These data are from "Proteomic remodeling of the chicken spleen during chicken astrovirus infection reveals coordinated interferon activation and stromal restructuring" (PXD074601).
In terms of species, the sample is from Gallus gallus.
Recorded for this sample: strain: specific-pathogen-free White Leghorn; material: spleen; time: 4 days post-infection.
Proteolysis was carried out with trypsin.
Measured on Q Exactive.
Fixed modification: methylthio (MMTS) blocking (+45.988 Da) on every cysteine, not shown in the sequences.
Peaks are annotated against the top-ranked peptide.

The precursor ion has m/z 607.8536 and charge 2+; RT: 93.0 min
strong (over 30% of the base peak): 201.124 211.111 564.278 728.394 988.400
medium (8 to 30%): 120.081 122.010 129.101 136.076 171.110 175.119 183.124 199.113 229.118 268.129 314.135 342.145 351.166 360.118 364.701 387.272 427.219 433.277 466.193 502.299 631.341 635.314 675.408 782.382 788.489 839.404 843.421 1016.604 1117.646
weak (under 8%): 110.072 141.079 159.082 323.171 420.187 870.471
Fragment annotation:
433.28  y4+
675.41  y6+ +LE
788.49  y7+ +L
1016.60  y9+ +DL
1117.65  y10+ +T
314.14  b3+ +PTD
427.22  b4+ +L
129.10  y1-H2O+
Best match: PTDLLLETGKK [near certain, 99%]
Precursor mass error: +0.7 ppm
Matched intensity: 16%
Cleavages seen: 6 of 10
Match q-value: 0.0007
Source protein: Albumin (ALB, P19121)
Protein positions: 447-457
Precursor neutral mass: 1213.693 Da
Termini: one end was not made by the enzyme
Order not shown by the fragments: L6-E7, T8-K11